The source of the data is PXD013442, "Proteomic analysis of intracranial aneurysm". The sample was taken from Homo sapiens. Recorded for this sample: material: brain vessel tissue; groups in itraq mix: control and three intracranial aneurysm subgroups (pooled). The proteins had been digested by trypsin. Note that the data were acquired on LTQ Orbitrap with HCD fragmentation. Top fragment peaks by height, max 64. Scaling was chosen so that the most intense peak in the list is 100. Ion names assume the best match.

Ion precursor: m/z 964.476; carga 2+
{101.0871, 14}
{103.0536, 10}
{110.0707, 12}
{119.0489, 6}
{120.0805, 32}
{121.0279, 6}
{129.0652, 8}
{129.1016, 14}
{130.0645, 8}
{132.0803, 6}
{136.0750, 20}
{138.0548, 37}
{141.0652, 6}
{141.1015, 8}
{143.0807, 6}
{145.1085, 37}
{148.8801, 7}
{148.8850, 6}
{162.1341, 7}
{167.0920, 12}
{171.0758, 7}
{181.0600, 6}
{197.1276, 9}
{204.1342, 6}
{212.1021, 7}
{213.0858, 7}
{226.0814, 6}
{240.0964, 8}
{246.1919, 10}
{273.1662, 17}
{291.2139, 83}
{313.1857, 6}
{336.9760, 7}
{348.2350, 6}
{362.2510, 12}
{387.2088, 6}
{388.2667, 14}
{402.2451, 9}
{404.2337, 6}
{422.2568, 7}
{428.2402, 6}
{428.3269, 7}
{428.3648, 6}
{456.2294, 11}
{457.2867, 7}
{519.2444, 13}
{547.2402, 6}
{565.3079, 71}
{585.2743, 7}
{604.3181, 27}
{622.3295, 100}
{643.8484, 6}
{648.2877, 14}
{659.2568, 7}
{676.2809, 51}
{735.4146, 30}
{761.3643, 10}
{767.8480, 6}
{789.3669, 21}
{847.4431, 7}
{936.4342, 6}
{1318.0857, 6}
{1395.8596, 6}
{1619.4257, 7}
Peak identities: {"120.08": "Imm-F", "136.08": "Imm-Y", "145.11": "whole tag", "273.17": "b1", "291.21": "y1", "387.21": "b2", "519.24": "a3", "547.24": "b3", "565.31": "y3", "604.32": "y4-H2O", "622.33": "y4", "648.29": "a4", "659.26": "b4-NH3", "676.28": "b4", "735.41": "y5", "789.37": "b5", "936.43": "b6"}
Possible identities:
- [+144.1021]-QNC[+57.0215]ELFEQLGE[-18.0106]YK[+144.1021] 85%
Modifications: an iTRAQ 4-plex tag on the N-terminus, carbamidomethylation on C3, dehydration on E11 and an iTRAQ 4-plex tag on K13; Calculated monoisotopic mass: 1926.9389 Da; Explained intensity: 58%; Cleavages seen: 10 of 12; Protein: Albumin (ALB, P02768); Protein positions: 414-426